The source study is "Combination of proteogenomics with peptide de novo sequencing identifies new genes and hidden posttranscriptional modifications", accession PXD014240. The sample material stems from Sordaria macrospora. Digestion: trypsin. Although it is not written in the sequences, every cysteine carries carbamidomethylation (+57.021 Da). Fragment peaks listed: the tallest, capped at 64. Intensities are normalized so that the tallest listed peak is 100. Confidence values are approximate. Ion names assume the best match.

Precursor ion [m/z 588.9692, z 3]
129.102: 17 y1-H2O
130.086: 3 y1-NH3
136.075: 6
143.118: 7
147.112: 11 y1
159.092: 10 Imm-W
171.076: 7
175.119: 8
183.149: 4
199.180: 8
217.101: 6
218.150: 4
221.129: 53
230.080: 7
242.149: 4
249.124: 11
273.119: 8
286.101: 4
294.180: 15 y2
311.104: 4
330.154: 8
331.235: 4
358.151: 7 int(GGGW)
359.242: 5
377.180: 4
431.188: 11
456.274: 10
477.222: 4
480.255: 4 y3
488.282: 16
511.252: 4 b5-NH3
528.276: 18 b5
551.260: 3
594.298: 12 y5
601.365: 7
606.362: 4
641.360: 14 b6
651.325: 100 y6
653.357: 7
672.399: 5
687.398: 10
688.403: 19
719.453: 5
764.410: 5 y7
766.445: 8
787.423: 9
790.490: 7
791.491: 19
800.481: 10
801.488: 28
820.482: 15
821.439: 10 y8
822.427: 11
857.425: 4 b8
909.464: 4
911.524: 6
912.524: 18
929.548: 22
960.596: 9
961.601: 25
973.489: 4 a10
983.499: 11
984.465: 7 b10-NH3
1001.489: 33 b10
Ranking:
* KVDNALTDSGIGGGWFK, probability 0.99
Theoretical neutral mass: 1763.8842 Da
Explained intensity: 37%
Bond coverage: 10 of 16
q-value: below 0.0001
Observed mass: 1763.886 Da
Stretches of unproven order: K1-A5, T7-D8